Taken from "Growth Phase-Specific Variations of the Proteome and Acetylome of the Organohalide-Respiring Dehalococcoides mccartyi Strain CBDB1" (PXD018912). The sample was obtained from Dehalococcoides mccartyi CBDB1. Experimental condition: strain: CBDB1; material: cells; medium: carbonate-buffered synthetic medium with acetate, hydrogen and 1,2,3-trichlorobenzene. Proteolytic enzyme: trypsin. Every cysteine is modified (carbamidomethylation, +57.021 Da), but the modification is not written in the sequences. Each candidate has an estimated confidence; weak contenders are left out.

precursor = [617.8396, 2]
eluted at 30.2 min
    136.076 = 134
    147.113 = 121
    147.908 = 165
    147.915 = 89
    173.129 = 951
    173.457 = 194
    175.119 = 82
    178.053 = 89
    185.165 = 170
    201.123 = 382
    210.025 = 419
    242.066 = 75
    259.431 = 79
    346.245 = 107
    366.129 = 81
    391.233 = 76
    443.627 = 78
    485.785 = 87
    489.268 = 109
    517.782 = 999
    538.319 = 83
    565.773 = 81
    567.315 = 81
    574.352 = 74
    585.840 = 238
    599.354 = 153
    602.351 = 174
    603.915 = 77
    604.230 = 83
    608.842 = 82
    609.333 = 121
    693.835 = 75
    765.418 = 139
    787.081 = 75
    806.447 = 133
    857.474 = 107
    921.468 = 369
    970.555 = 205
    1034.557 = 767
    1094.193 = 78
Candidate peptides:
  TVIDM(+15.99)EAIAKK | high
Chemical formula: C53H95N13O18S
Intensity explained: 59%
Neutral mass: 1233.665 Da
Assignments: 517.782 y(9)++; 173.129 a(2); 1034.557 y(9); 201.123 b(2); 921.468 y(8); 585.840 parent-CH4SO++; 970.555 y(9)-CH4SO; 806.447 y(7); 147.113 y(1); 346.245 y(3); 857.474 y(8)-CH4SO; 485.785 y(9)-CH4SO++; 567.315 y(10)++